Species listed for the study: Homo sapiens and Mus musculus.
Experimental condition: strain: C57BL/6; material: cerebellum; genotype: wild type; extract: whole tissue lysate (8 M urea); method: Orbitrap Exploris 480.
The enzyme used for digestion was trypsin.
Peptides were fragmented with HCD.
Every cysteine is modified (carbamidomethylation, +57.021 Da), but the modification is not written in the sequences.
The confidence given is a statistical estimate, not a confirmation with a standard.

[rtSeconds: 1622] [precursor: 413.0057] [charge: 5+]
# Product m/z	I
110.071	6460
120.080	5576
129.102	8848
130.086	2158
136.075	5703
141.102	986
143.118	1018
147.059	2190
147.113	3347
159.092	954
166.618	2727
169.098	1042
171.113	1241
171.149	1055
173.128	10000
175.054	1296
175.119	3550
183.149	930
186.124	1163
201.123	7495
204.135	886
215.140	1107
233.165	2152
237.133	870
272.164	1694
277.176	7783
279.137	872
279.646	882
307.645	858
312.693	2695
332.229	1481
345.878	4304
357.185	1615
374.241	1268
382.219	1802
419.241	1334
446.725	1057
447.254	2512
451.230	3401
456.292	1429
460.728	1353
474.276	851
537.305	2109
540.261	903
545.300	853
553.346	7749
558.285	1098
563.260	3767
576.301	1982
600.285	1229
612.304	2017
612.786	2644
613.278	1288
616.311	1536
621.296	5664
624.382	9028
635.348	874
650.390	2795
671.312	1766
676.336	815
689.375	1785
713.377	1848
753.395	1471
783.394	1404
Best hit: RGQT(-h2o)CVVHYTGMLEDGKK - 0.35
Neutral mass: 2059.992 Da
Annotated peaks: 129.10 y1-H2O | 110.07 imm H | 136.08 imm Y | 621.30 b11++ | 147.11 y1 | 166.62 y3++ | 612.79 b11-NH3++ | 447.25 y4 | 130.09 y1-NH3 | 576.30 y5 | 689.38 y6 | 332.23 y3 | 783.39 b7 | 460.73 b8++ | 558.29 y5-H2O | 279.65 y5-H2O++